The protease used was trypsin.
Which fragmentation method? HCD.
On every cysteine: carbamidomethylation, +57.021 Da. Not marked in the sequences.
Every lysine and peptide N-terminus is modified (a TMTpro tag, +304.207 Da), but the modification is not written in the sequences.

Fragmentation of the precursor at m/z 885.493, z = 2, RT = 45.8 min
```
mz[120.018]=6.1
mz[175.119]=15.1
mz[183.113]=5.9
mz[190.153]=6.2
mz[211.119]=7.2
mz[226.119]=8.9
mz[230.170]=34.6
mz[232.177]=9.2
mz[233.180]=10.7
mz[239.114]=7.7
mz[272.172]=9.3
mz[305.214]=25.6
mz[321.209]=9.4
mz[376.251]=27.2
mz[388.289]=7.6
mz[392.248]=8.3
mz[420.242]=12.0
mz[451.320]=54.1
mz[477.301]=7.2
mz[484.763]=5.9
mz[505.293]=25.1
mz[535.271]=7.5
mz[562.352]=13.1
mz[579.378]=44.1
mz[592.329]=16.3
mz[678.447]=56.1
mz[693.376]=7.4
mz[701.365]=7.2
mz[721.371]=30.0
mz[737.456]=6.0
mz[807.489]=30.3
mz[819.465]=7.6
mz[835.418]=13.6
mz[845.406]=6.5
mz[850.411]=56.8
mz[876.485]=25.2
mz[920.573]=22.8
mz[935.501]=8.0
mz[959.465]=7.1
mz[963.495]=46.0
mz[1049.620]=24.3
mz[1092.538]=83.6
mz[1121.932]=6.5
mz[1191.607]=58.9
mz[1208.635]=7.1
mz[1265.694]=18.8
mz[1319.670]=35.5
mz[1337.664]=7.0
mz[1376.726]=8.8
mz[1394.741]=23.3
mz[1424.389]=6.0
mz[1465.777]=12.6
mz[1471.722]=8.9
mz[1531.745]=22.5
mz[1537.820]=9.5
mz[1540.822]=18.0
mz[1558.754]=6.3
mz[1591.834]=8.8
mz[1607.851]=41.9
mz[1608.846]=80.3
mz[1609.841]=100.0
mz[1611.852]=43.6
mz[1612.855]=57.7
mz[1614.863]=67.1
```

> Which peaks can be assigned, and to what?
305.214 [whole tag]; 376.251 [b1]; 451.320 [y1]; 477.301 [a2]; 505.293 [b2]; 562.352 [y2-17]; 579.378 [y2]; 592.329 [b3]; 678.447 [y3]; 693.376 [a4]; 721.371 [b4]; 807.489 [y4]; 850.411 [b5]; 876.485 [precursor-18^2+]; 920.573 [y5]; 935.501 [a6]; 963.495 [b6]; 1049.620 [y6]; 1092.538 [b7]; 1191.607 [b8]; 1265.694 [y8]; 1319.670 [b9]; 1376.726 [y9-18]; 1394.741 [y9]

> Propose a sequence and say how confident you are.
AESEELEVQK
Certainty: very strong
Other candidates: n/a